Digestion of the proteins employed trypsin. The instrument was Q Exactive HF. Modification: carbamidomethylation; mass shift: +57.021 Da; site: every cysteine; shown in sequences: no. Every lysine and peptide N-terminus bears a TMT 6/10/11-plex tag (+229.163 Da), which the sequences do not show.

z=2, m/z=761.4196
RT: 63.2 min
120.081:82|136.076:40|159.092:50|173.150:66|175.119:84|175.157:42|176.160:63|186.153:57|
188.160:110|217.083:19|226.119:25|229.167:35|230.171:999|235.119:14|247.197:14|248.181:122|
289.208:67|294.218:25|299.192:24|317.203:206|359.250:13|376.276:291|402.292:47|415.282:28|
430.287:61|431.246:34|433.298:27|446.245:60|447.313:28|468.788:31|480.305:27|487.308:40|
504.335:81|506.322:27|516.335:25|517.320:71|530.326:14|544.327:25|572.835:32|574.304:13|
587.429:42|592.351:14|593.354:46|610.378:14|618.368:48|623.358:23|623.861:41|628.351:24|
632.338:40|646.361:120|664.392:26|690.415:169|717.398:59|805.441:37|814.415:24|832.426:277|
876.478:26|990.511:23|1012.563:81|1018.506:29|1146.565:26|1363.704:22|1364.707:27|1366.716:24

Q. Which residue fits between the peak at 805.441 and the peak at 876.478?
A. Gap 71.037: alanine (A), residue mass 71.037.

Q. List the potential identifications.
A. SLSEADWQK
Reliability: firm

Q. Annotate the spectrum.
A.
  230.171 cleaved tag
  376.276 y1
  832.426 b6
  317.203 b1
  690.415 y3
  646.361 b4
  504.335 y2
  517.320 b3
  289.208 a1
  430.287 b2
  717.398 b5
  159.092 imm W
  618.368 a4
  402.292 a2
  487.308 y2-NH3
  805.441 y4
  1018.506 b7
  1146.565 b8
  876.478 y5
  814.415 b6-H2O
  628.351 b4-H2O
  990.511 a7
  359.250 y1-NH3

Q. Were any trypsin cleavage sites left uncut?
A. No missed sites.